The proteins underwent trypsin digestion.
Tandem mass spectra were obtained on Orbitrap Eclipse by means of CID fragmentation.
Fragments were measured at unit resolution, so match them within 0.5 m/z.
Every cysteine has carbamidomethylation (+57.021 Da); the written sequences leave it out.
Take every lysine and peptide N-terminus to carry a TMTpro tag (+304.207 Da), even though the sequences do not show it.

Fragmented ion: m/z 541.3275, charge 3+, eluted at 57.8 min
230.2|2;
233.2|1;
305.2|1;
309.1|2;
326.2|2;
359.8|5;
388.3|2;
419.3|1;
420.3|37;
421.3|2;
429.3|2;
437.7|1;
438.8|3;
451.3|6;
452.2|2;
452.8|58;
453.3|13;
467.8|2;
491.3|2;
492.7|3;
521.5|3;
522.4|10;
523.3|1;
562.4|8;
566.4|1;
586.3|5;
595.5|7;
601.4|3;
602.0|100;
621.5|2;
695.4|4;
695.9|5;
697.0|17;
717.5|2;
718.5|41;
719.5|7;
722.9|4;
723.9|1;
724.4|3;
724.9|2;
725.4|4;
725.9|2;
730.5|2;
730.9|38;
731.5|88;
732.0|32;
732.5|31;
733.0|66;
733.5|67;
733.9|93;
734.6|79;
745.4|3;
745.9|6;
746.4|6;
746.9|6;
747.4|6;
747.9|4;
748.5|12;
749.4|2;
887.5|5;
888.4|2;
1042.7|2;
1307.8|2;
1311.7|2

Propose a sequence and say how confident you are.
DAAWRPVAK
Probability: 0.99

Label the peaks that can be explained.
- 359.8: y4 2+
- 420.3: b1
- 421.3: b1 iso1
- 451.3: y1
- 452.2: y1 iso1
- 452.8: b5 2+
- 491.3: b2
- 522.4: y2
- 523.3: y2 iso1
- 562.4: b3
- 586.3: b8 2+
- 602.0: y8 2+
- 621.5: y3
- 718.5: y4
- 719.5: y4 iso1
- 748.5: b4
- 749.4: b4 iso1
- 887.5: b5-NH3
- 888.4: b5-NH3 iso1

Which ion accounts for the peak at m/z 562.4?
The ion at m/z 562.4 is b3, corresponding to the first 3 residues (DAA), charge 1+.